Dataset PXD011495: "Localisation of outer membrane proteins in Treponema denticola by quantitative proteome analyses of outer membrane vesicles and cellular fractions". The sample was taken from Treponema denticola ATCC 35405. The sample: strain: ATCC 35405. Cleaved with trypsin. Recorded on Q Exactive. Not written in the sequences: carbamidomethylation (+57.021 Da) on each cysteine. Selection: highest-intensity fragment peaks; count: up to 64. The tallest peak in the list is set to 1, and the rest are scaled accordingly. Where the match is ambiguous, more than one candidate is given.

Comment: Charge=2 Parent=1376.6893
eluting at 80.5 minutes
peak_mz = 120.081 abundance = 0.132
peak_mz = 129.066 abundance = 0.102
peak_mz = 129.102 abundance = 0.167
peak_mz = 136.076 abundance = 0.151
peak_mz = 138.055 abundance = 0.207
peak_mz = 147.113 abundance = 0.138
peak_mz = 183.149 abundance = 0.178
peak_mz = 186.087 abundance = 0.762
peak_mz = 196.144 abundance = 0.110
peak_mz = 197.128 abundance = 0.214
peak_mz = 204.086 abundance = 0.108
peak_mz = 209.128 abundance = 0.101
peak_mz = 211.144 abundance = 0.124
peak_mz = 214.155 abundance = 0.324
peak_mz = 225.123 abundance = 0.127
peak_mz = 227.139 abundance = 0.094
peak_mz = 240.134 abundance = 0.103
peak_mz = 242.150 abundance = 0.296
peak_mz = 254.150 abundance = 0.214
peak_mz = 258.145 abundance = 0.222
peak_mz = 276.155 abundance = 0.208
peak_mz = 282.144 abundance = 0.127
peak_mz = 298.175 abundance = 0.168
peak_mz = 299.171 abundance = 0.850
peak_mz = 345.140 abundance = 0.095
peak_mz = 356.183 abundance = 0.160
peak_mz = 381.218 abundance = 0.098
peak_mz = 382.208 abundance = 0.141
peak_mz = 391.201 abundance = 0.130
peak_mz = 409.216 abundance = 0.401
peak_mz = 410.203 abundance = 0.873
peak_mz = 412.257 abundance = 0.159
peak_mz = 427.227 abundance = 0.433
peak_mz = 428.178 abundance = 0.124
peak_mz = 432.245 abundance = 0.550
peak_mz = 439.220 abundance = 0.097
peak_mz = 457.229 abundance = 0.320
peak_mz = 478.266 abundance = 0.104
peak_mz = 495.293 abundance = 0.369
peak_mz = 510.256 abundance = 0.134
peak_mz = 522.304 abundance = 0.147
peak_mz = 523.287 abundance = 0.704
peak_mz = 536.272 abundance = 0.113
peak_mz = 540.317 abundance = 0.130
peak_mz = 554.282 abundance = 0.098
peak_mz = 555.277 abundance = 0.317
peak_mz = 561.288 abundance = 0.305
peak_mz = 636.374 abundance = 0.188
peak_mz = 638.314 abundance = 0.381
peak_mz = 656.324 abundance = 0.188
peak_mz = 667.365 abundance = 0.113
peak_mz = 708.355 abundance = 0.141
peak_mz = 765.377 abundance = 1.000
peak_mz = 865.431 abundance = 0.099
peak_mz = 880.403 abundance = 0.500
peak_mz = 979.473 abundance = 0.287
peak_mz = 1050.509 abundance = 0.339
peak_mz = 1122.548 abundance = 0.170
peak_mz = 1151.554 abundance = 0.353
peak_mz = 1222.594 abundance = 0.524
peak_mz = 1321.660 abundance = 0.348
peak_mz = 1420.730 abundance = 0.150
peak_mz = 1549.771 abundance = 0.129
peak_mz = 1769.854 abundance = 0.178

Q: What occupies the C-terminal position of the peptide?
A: Lysine (K).

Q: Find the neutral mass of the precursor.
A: Taking the proton mass 1.00728 off the m/z and then multiplying by 2 gives 2751.364 Da.

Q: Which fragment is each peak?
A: 147.11: y1 | 276.16: y2 | 432.25: y4 | 561.29: y5 | 708.36: y6 | 765.38: y7 | 880.40: y8 | 979.47: y9 | 1050.51: y10 | 1151.55: y11 | 1222.59: y12 | 1321.66: y13 | 1420.73: y14 | 1549.77: y15 | 1769.85: y17 | 242.15: b2 | 299.17: b3 | 427.23: b4 | 540.32: b5 | 129.10: y1-H2O | 258.15: y2-H2O | 225.12: b2-NH3 | 282.14: b3-NH3 | 409.22: b4-H2O | 410.20: b4-NH3 | 522.30: b5-H2O | 523.29: b5-NH3 | 636.37: b6-NH3 | 214.16: a2 | 186.09: GQ internal | 412.26: IGQI internal | 120.08: Imm-F | 136.08: Imm-Y

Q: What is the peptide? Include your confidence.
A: QIGQILNSEGYEVVATAVDGFEGVEK
Assignment confidence: high